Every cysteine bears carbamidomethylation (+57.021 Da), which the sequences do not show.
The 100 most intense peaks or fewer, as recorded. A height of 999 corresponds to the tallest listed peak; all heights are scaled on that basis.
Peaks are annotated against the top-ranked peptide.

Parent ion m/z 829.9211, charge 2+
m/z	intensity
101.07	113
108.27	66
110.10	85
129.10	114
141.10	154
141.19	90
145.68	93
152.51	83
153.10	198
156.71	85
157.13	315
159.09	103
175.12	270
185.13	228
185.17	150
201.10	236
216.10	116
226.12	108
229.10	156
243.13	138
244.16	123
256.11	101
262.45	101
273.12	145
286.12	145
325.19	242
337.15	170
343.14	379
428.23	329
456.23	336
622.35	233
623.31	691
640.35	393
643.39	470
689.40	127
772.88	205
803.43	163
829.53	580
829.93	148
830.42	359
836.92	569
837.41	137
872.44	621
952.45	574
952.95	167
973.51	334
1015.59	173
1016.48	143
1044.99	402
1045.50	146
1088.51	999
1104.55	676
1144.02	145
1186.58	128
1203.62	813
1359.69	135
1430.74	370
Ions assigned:
y1	175.12
y6	643.39
y8	872.44
y9	973.51
y10	1104.55
y11	1203.62
y14	1430.74
b2	229.10
b3	286.12
b4	343.14
b5	456.23
y11-NH3	1186.58
y15-NH3++	772.88
a2	201.10
a5	428.23
Peptide call: PMGGIVMTNDGNAILR
Est. probability: 99%
Alternatives: -
PTMs: none | Formula: C69H119N21O22S2 | Error: -0.2 ppm | Matched intensity: 37%

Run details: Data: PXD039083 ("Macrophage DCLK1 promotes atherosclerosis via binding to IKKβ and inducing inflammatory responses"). The sample was taken from Homo sapiens. The sample: strain: HEK293T; material: cell lysate immunoprecipitate; genotype: Flag-DCLK1 overexpression; extract: co-immunoprecipitation. Proteins were cut into peptides with trypsin. Instrument = Q Exactive Plus; fragmentation = HCD.